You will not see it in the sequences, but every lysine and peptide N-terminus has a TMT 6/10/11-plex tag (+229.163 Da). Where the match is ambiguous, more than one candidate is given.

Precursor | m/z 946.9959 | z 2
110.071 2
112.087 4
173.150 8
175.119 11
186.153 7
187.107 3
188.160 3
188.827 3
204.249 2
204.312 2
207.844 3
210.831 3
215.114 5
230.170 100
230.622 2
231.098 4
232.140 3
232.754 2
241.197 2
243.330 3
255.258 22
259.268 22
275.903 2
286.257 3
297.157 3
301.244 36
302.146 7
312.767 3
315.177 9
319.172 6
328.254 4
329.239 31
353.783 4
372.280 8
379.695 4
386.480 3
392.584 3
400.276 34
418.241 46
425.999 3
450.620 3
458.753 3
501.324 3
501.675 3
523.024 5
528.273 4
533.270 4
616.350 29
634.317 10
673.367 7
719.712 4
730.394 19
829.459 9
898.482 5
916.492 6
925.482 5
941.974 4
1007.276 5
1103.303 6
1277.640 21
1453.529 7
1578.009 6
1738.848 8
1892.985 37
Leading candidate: VATDGGVSITETDVSGR (0.99)
Modifications: only the fixed ones
Molecular formula: C75[13C]4H134N21[15N]O31
Monoisotopic mass: 1891.9690 Da
Bond coverage: 14 of 16
From protein: SMP domain-containing protein (KIW84_063984, A0A9D5A5J4)
Position in protein: 78-94
Protein's organism: Pisum sativum
Precursor neutral mass: 1891.977 Da
Residues whose order the peaks leave open: I9-E11
Interpreted peaks: y(1) 175.119; y(2) 232.140; y(3) 319.172; y(4) 418.241; y(5) 533.270; y(6) 634.317; y(13) 1277.640; b(1) 329.239; b(2) 400.276; b(3) 501.324; b(4) 616.350; b(5) 673.367; b(6) 730.394; b(7) 829.459; b(8) 916.492; y(2)-17 215.114; y(3)-17 302.146; b(8)-18 898.482; a(1) 301.244; a(2) 372.280; precursor 1892.985; int(VS) 187.107; int(TE) 231.098; immonium R-17 112.087; cleaved tag 230.170

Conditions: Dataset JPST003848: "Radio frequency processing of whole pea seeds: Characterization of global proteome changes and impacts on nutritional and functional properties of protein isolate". organism=Lathyrus oleraceus subsp. oleraceus. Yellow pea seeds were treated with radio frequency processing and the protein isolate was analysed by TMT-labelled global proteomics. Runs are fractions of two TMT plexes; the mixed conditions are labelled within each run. Sample conditions: material: seed protein isolate. The sample was digested using trypsin. MS used: Q Exactive.